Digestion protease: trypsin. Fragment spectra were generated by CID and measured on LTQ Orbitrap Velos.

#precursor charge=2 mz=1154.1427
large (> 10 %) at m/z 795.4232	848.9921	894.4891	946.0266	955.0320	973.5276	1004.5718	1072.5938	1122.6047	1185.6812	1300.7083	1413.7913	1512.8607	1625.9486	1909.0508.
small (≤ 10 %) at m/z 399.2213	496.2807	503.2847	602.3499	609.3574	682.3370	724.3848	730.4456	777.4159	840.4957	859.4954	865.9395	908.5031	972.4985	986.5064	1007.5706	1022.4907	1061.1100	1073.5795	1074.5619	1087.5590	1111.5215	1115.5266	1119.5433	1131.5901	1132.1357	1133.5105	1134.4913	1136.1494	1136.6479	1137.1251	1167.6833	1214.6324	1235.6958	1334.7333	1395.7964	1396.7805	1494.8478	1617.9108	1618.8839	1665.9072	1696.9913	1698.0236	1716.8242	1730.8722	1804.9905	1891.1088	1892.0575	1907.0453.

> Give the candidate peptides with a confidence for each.
1) GELVPDALVIDLVNEKVTGTPK | firm, 99%

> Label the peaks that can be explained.
399.2213,b4+
496.2807,b5+
503.2847,y5+
602.3499,y6+
609.3574,int PDALVI
682.3370,b7+
730.4456,y7+
777.4159,b8-H2O+
795.4232,b8+
840.4957,y16-NH3++
848.9921,y16++
859.4954,y8+
894.4891,b9+
946.0266,y18-H2O++
955.0320,y18++
973.5276,y9+
1004.5718,y19++
1007.5706,b10+
1061.1100,y20++
1072.5938,y10+
1122.6047,b11+
1167.6833,y11-H2O+
1185.6812,y11+
1235.6958,b12+
1300.7083,y12+
1334.7333,b13+
1395.7964,y13-H2O+
1396.7805,y13-NH3+
1413.7913,y13+
1494.8478,y14-H2O+
1512.8607,y14+
1625.9486,y15+
1696.9913,y16+
1804.9905,b17+
1892.0575,y18-NH3+
1909.0508,y18+

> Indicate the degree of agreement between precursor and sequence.
m/z calculated: 1154.1439. Resulting error: -1.1 ppm.

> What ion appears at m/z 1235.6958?
The signal at m/z 1235.6958 is annotated b12+: the first 12 residues (GELVPDALVIDL), charge 1+.

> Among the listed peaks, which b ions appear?
b4, b5, b7, b8, b9, b10, b11, b12, b13 and b17.

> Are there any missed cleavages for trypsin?
Uncut after K16; total 1.